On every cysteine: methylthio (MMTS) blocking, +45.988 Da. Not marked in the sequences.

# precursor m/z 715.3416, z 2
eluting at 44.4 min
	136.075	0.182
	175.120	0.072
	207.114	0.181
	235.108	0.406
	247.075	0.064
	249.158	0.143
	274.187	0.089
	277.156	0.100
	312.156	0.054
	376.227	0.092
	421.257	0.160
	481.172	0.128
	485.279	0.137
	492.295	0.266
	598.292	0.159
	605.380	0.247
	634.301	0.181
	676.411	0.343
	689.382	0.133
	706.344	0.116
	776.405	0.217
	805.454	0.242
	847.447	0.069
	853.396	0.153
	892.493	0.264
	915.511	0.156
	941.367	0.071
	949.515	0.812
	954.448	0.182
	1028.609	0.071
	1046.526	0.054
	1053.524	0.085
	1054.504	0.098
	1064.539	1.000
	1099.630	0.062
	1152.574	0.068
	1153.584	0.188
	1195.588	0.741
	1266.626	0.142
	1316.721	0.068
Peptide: YAMDGSEALAFVR
Probability correct: 0.99
Formula: C63H96N16O20S | Monoisotopic mass: 1428.6708 Da | Cleavages seen: 12 of 12 | From protein: Uncharacterized protein (TB927.1.4680, Q4GYB0) | Position in protein: 285-297 | Species: Trypanosoma brucei | Neutral mass: 1428.669 Da
Fragment annotation:
- 136.08: immonium Y
- 175.12: y1
- 207.11: a2
- 235.11: b2
- 247.08: internal MD
- 274.19: y2
- 421.26: y3
- 481.17: b4
- 492.30: y4
- 598.29: y11++
- 605.38: y5
- 676.41: y6
- 706.34: p-H2O++
- 805.45: y7
- 892.49: y8
- 949.52: y9
- 1046.53: y10-H2O
- 1064.54: y10
- 1195.59: y11
- 1266.63: y12

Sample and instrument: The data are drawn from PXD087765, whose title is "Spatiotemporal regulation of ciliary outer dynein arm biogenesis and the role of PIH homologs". Species: Trypanosoma brucei. Experimental condition: genotype: PIH1D1 RNAi knockdown. Digestion protease: trypsin. For these measurements the instrument was TripleTOF 5600.